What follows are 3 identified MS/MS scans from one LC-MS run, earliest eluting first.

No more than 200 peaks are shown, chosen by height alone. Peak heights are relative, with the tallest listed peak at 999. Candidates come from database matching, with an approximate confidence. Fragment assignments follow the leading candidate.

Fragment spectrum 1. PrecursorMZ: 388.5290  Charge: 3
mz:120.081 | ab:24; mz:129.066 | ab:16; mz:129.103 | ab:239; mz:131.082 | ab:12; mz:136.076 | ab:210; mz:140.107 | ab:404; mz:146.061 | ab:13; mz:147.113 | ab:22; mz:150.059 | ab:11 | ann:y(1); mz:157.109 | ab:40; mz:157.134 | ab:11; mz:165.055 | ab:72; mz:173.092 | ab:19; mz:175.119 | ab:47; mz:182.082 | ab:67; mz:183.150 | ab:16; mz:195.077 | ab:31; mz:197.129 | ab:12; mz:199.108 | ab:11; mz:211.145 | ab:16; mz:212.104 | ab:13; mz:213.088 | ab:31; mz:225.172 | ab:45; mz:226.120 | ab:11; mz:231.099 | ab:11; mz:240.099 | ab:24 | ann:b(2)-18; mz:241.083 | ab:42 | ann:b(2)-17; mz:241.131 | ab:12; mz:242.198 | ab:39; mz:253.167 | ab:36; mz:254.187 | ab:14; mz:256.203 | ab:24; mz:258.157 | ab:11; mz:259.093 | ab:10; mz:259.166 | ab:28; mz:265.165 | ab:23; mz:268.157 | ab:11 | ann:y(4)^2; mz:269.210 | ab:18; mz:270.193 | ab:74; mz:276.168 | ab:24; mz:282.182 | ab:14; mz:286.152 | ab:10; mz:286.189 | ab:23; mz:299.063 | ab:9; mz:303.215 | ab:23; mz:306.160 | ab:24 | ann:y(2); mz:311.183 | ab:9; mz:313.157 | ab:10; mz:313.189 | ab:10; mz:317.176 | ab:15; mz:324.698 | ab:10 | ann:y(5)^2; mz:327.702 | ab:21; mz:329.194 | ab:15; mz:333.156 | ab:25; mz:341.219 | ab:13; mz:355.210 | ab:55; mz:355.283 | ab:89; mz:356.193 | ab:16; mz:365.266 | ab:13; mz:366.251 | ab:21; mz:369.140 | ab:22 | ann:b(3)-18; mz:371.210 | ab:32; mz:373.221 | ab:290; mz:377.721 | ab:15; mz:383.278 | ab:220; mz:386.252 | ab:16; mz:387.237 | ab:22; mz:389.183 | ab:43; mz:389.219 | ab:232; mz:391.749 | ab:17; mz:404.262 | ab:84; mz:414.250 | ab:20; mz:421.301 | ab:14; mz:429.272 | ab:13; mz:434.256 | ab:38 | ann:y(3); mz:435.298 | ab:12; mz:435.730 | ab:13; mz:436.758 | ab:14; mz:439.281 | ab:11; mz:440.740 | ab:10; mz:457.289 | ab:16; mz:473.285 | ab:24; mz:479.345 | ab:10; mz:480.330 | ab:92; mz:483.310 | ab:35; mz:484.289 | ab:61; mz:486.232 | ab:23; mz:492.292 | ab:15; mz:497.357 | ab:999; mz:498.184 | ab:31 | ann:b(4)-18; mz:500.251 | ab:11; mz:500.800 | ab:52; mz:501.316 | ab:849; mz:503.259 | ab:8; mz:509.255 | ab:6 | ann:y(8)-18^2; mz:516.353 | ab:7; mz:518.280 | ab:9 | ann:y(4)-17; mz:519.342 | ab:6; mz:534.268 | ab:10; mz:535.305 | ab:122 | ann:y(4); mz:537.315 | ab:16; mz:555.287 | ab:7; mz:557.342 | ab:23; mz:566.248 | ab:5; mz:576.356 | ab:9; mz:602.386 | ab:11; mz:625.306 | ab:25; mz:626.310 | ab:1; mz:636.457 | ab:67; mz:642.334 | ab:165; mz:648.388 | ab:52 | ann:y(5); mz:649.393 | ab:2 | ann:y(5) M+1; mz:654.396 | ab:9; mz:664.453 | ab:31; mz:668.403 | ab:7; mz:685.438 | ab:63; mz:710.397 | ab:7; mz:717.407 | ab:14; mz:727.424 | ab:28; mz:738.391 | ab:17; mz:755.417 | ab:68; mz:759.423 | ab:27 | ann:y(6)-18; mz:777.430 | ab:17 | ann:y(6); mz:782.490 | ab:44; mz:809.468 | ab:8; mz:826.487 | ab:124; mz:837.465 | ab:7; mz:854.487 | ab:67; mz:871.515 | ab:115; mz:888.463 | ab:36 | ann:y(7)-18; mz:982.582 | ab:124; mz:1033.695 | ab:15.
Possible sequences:
#1 QEEELTKRM	strong
Theoretical neutral mass: 1162.5652 Da
Precursor mass error: -0.0 ppm
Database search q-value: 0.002
Order taken from the database: Q1-E3

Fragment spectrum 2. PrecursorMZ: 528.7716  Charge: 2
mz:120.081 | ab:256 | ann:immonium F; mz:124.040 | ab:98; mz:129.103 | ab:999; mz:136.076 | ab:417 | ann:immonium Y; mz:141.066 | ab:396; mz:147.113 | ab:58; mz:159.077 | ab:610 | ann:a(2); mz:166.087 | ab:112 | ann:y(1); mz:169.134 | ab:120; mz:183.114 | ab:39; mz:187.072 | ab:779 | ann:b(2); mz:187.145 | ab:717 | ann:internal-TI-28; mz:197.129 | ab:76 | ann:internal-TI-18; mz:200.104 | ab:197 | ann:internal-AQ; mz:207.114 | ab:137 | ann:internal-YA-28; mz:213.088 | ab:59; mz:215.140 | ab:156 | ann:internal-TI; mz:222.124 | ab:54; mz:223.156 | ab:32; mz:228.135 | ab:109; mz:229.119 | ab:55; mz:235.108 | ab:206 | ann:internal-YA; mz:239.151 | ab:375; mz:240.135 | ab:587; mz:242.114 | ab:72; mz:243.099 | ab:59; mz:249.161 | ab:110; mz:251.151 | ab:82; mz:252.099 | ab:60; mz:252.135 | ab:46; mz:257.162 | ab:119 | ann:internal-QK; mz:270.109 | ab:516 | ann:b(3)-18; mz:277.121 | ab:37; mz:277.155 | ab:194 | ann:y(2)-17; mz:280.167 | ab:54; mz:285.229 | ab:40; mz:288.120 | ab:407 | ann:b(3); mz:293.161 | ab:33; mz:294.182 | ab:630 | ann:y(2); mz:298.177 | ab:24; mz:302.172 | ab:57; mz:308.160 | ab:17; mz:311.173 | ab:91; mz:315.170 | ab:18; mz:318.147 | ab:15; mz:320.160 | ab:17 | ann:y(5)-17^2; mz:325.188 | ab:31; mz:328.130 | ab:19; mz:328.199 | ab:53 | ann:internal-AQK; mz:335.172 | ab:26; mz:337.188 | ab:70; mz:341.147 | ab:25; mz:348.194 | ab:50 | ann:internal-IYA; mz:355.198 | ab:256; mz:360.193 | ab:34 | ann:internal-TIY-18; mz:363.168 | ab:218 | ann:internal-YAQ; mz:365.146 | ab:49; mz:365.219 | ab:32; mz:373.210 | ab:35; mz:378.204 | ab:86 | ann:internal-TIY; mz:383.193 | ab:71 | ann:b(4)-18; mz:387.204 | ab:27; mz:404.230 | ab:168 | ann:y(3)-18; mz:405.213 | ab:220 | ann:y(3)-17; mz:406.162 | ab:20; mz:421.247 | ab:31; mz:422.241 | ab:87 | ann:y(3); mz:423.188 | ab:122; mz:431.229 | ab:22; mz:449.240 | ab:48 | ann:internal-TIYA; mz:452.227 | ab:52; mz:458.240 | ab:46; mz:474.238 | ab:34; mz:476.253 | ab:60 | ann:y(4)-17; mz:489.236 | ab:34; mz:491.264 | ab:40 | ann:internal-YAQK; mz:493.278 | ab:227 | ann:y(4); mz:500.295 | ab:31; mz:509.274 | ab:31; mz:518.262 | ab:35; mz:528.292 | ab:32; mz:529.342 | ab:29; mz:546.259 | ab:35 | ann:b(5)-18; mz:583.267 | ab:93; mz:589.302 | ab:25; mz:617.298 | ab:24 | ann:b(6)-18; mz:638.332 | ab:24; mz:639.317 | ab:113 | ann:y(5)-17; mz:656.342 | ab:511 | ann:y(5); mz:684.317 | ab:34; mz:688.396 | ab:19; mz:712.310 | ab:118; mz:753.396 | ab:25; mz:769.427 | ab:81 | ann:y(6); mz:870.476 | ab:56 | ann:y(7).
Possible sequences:
#1 GETIYAQKF	very strong
Theoretical neutral mass: 1055.5288 Da
Precursor mass error: -0.1 ppm
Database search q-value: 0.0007
Order taken from the database: G1-E2

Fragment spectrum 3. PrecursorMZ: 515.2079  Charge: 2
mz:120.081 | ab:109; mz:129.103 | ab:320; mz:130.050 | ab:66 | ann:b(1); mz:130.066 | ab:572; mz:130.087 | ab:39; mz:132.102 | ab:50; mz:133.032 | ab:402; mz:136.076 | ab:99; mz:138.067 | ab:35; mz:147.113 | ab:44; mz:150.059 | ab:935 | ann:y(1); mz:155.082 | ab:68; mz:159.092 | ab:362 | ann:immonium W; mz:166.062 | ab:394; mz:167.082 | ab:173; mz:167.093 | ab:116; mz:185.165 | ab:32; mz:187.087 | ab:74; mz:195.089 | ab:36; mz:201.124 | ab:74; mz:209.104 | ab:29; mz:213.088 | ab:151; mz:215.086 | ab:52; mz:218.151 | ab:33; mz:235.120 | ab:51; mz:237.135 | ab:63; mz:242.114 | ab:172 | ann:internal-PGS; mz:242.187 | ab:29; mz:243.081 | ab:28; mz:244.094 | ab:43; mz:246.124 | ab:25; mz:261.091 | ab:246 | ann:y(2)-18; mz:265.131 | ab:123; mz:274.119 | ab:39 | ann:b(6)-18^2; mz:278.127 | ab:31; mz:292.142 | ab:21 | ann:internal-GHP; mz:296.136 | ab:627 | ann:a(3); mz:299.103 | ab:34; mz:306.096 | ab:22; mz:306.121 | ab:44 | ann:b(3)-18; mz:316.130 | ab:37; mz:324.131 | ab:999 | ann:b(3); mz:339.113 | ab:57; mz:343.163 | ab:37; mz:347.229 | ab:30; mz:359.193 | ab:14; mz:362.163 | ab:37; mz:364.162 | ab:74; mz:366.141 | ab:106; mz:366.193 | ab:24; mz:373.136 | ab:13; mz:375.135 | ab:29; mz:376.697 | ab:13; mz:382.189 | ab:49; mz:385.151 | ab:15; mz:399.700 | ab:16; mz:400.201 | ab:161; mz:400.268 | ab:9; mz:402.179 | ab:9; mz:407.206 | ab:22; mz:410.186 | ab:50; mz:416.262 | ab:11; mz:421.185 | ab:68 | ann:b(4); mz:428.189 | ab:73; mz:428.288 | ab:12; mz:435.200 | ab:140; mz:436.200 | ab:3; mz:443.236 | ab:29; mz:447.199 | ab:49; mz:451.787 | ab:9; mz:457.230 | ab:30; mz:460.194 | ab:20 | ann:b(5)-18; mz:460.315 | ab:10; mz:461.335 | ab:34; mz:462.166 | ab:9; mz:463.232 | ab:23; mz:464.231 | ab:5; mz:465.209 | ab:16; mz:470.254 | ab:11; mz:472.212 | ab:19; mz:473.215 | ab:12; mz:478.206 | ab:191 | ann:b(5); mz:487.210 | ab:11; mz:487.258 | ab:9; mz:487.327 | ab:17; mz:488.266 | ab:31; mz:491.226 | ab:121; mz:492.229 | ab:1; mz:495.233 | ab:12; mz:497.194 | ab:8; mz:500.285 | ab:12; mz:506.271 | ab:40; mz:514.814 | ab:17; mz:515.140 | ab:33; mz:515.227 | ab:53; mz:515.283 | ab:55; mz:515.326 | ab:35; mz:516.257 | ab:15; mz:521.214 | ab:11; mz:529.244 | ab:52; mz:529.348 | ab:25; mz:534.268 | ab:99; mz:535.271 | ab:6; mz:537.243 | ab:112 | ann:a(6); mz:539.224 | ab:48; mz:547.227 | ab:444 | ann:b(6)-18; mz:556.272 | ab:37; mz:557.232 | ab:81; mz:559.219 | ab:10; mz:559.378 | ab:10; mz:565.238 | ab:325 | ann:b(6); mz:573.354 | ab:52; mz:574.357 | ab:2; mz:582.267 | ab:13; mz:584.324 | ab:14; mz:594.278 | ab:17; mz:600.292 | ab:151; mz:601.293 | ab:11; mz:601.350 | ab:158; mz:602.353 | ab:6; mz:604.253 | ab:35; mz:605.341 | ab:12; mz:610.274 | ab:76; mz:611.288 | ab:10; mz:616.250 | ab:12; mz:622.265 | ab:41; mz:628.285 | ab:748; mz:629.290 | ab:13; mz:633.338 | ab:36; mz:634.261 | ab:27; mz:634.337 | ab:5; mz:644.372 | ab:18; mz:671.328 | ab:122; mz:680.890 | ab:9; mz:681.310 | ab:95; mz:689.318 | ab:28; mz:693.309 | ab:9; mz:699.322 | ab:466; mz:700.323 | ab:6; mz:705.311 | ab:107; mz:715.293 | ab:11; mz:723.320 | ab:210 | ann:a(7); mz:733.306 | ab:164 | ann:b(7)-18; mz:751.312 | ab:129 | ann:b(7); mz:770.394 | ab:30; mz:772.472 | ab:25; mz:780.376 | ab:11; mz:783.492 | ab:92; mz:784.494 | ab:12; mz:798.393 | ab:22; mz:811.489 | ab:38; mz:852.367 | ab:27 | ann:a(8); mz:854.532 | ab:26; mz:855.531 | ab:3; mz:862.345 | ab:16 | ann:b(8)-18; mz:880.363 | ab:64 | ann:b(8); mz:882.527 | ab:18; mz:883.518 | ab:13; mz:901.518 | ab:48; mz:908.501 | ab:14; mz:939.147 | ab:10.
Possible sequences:
#1 [Acetyl]-SGHPGSWEM	strong
Theoretical neutral mass: 1028.4022 Da
Precursor mass error: -0.9 ppm
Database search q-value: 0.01
Order taken from the database: G2-H3

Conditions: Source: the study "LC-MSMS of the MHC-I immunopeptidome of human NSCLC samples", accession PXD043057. The analysed material came from Homo sapiens. Enzyme field: none; sample not digested. Instrument | orbitrap.